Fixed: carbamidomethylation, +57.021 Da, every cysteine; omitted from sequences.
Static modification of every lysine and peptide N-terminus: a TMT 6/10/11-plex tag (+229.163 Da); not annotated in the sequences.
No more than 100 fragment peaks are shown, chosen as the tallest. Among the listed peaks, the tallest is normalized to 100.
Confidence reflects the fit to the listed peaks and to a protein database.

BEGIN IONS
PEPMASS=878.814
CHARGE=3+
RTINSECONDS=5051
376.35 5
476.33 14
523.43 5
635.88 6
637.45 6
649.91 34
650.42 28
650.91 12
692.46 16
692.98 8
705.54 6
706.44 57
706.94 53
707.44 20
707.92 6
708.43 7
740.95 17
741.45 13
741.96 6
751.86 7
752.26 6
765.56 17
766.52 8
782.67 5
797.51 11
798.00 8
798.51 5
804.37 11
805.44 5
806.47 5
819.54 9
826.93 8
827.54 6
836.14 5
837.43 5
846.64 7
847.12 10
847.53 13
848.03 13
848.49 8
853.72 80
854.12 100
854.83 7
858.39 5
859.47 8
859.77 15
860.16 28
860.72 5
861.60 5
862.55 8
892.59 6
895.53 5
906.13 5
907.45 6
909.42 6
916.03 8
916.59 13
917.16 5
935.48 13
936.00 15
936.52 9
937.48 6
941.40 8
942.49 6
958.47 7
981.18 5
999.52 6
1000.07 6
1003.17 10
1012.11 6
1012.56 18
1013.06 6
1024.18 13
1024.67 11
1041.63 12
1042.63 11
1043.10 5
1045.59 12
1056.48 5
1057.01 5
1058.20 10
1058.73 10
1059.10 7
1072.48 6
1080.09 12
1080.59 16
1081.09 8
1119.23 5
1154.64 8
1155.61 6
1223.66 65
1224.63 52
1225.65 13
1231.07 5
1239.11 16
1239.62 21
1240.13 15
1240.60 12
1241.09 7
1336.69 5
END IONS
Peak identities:
y1	376.35
y2	523.43
y3	637.45
y5	765.56
y7	1041.63
y8	1154.64
y9	1223.66
y10	1336.69
y11²⁺	847.53
y12²⁺	916.03
y15²⁺	1080.59
b2	476.33
b5	804.37
b6	941.40
b7²⁺	649.91
b8²⁺	706.44
b9²⁺	740.95
b10²⁺	797.51
b12²⁺	936.00
y7-NH3	1024.67
y5+i	766.52
b5+i	805.44
b6+i	942.49
y8+i	1155.61
y9+i	1224.63
Hits:
* MDAQEHKIS(-18.01)LFEGANFK - probable, 85%
Modified residues: dehydration on S9
Molecular formula: C111[13C]12H191N26[15N]3O32S
Theoretical neutral mass: 2633.4244 Da
Share of listed intensity explained: 32%
Backbone bonds with an ion: 11 of 16
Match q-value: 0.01
Organism: Homo sapiens
Stretches of unproven order: M1-D2, A3-E5, F11-E12, G13-A14

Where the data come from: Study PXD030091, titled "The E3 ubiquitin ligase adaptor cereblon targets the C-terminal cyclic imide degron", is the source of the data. The study's record names Homo sapiens and Bos taurus. For digestion, trypsin was used. These are CID spectra acquired on Orbitrap Fusion Lumos. Low-resolution MS/MS; allow 0.5 m/z on fragment masses.